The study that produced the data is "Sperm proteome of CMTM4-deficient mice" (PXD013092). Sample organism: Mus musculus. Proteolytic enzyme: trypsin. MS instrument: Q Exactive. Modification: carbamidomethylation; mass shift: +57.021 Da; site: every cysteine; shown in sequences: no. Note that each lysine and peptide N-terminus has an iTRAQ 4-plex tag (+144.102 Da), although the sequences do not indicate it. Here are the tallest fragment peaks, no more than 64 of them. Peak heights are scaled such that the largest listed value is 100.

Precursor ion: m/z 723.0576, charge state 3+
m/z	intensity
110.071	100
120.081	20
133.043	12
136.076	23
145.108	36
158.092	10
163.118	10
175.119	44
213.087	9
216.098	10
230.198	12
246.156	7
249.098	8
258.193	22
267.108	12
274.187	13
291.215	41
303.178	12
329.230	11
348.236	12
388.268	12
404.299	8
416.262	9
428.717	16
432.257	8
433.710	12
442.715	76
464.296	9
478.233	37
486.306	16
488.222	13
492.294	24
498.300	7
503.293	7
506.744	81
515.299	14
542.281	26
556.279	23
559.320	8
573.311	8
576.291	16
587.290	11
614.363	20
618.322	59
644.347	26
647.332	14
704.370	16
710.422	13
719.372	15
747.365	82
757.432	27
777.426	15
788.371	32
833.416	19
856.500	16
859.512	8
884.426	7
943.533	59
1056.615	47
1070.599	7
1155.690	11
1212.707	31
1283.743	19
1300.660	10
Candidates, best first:
#1 GTLSDEHAGVISVLAQQAAR [99%]
Modified residues: only the fixed ones; Molecular formula: C89[13C]3H155N28[15N]O31; Precursor mass error: -0.2 ppm; Matched intensity: 64%; Bond coverage: 16 of 19; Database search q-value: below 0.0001; Protein's organism: Mus musculus; Observed mass: 2166.151 Da
Assignments:
110.071	100	imm. H
120.081	20	unassigned
133.043	12	unassigned
136.076	23	unassigned
145.108	36	cleaved tag
158.092	10	y1-NH3
163.118	10	unassigned
175.119	44	y1
213.087	9	unassigned
216.098	10	unassigned
230.198	12	unassigned
246.156	7	y2
249.098	8	int(EH-H2O)
258.193	22	unassigned
267.108	12	int(EH)
274.187	13	unassigned
291.215	41	unassigned
303.178	12	b2
329.230	11	unassigned
348.236	12	unassigned
388.268	12	a3
404.299	8	unassigned
416.262	9	b3
428.717	16	unassigned
432.257	8	unassigned
433.710	12	b7-H2O^2+
442.715	76	b7^2+
464.296	9	unassigned
478.233	37	b8^2+
486.306	16	unassigned
488.222	13	unassigned
492.294	24	unassigned
498.300	7	unassigned
503.293	7	b4
506.744	81	b9^2+
515.299	14	unassigned
542.281	26	unassigned
556.279	23	b10^2+
559.320	8	unassigned
573.311	8	y5
576.291	16	unassigned
587.290	11	unassigned
614.363	20	unassigned
618.322	59	b5
644.347	26	y6
647.332	14	b12-H2O^2+
704.370	16	unassigned
710.422	13	unassigned
719.372	15	a6
747.365	82	b6
757.432	27	y7
777.426	15	unassigned
788.371	32	unassigned
833.416	19	unassigned
856.500	16	y8
859.512	8	unassigned
884.426	7	b7
943.533	59	y9
1056.615	47	y10
1070.599	7	unassigned
1155.690	11	y11
1212.707	31	y12
1283.743	19	y13
1300.660	10	unassigned